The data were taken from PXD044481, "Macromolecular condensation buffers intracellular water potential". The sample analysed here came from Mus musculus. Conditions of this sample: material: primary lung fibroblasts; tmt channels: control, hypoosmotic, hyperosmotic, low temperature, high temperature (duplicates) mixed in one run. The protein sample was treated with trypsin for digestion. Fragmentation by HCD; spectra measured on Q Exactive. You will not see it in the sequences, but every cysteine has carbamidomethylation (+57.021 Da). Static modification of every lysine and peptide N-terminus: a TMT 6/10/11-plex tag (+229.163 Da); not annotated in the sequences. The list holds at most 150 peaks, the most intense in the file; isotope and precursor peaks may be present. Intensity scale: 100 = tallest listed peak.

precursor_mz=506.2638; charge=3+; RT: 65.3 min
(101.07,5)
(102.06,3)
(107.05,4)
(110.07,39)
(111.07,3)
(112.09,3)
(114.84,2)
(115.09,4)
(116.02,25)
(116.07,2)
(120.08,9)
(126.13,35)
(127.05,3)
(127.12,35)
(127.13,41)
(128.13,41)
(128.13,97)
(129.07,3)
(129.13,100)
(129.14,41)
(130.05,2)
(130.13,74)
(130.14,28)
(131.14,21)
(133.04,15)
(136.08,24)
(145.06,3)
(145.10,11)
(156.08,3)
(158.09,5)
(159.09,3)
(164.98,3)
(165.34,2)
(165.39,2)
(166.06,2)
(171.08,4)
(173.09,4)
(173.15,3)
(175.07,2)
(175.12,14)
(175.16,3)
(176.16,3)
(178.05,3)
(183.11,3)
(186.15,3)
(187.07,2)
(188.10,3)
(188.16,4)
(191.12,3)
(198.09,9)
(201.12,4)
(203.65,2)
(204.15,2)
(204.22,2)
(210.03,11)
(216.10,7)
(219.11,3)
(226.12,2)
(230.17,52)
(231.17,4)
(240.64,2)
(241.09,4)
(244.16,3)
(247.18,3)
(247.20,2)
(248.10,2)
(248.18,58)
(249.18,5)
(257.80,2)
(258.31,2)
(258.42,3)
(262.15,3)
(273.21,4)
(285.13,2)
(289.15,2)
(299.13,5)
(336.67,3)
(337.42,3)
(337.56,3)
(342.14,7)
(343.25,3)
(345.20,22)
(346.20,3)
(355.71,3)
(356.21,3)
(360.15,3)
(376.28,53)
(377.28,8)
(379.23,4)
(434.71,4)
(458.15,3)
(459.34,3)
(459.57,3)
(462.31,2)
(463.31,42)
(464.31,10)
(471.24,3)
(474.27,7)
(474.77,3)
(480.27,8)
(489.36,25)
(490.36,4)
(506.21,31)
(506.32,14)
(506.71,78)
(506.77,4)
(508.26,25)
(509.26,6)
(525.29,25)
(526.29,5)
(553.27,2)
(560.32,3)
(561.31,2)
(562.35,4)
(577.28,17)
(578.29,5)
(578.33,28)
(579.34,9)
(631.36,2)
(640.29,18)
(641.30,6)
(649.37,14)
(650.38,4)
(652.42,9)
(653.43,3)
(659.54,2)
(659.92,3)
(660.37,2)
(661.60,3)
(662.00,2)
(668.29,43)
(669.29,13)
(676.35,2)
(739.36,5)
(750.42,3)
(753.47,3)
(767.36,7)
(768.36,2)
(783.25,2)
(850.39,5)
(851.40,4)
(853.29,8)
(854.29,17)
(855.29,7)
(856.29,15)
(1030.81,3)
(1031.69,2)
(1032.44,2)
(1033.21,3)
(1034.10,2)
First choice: DYCVTAN(+0.98)SK - very high
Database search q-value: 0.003
From protein: L-lactate dehydrogenase A chain (Ldha, P06151)
Residues: 82-90
Taxon: Mus musculus
Residues whose order the peaks leave open: none
Peak labels: 126.13 reporter | 127.12 reporter | 127.13 reporter | 128.13 reporter | 128.13 reporter | 129.13 reporter | 129.14 reporter | 130.13 reporter | 130.14 reporter | 131.14 reporter | 133.04 immonium C(cam) | 136.08 immonium Y | 230.17 intact tag | 231.17 intact tag iso1 | 345.20 b(1) | 346.20 b(1) iso1 | 376.28 y(1) | 377.28 y(1) iso1 | 463.31 y(2) | 464.31 y(2) iso1 | 480.27 a(2) | 508.26 b(2) | 509.26 b(2) iso1 | 560.32 y(3)-H2O | 561.31 y(3)-NH3 | 578.33 y(3) | 579.34 y(3) iso1 | 631.36 y(4)-H2O | 640.29 a(3) | 641.30 a(3) iso1 | 649.37 y(4) | 650.38 y(4) iso1 | 668.29 b(3) | 669.29 b(3) iso1 | 739.36 a(4) | 750.42 y(5) | 767.36 b(4) | 768.36 b(4) iso1 | 850.39 b(5)-H2O | 851.40 b(5)-H2O iso1